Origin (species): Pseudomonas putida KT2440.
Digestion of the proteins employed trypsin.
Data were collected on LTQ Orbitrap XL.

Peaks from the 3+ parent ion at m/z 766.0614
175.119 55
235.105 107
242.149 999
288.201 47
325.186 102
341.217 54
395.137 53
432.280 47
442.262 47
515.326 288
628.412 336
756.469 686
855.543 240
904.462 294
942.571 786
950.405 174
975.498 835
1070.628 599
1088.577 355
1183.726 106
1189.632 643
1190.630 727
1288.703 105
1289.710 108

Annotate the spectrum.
[(175.119, "y1"), (235.105, "b2"), (242.149, "int. LQ"), (288.201, "y2"), (341.217, "int. VQL"), (395.137, "int. C[+57.0215]AY"), (515.326, "y4"), (628.412, "y5"), (756.469, "y6"), (855.543, "y7"), (942.571, "y8"), (950.405, "b9"), (1070.628, "y9"), (1183.726, "y10")]

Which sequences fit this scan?
YAENAAVC[+57.0215]AYLQSVQLNLLR
How sure: secure, 99%

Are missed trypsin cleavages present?
No missed cleavages.

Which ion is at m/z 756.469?
That peak, m/z 756.469, is y6: the last 6 residues (QLNLLR), charge 1+.

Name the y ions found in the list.
y1, y2, y4, y5, y6, y7, y8, y9 and y10.

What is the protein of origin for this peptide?
endopeptidase La (PP_0680, Q88Q18), residues 261 to 280.